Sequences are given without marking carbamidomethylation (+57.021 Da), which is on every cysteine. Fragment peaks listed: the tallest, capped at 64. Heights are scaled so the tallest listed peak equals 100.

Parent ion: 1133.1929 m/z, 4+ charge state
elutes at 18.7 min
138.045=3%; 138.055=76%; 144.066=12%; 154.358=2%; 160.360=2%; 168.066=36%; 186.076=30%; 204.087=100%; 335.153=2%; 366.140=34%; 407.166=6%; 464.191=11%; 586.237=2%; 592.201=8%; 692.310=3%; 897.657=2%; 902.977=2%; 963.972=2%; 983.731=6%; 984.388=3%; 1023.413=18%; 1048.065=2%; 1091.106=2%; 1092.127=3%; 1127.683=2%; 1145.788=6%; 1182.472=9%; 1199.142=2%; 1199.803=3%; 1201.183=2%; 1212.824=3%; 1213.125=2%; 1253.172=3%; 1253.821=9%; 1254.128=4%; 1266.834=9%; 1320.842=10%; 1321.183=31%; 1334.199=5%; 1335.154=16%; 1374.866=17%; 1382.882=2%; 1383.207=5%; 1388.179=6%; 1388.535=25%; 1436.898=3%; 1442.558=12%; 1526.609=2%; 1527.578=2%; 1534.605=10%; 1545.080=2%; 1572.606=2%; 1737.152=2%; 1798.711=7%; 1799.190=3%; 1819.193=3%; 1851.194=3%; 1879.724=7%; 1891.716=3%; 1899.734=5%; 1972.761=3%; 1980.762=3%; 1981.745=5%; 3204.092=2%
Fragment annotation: 138.055 -> oxonium HexNAc fragment | 144.066 -> oxonium HexNAc fragment | 168.066 -> oxonium HexNAc-2H2O | 186.076 -> oxonium HexNAc-H2O | 204.087 -> oxonium HexNAc | 335.153 -> y2 | 366.140 -> oxonium HexHexNAc | 464.191 -> y3 | 592.201 -> b4 | 692.310 -> y5 | 1023.413 -> Y1 3+ | 1091.106 -> Y2 3+ | 1182.472 -> b10 | 1199.142 -> Y4 3+ | 1253.172 -> Y5 3+ | 1527.578 -> b13 | 1534.605 -> Y1 2+ | 1798.711 -> y14
Candidate sequences:
#1 CRCDSGFALDSEERN[+1663.6082]CTDIDECR as its M+1 isotope, strong, 90%
Molecular formula: C173H278N42O91S4; Monoisotopic mass: 4527.7300 Da; Bonds covered: 7 of 22; Measured neutral mass: 4528.742 Da (M+1 peak)

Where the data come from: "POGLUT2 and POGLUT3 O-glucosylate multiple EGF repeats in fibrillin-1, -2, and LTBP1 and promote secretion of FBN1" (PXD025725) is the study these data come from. Taxon: Homo sapiens. Recorded for this sample: strain: HEK293T; material: recombinant protein purified from conditioned medium; genotype: POGLUT2 and POGLUT3 double knockout; protein: FBN1 N-terminal fragment. Digestion was done with trypsin. The instrument was Q Exactive, and the fragmentation method was HCD.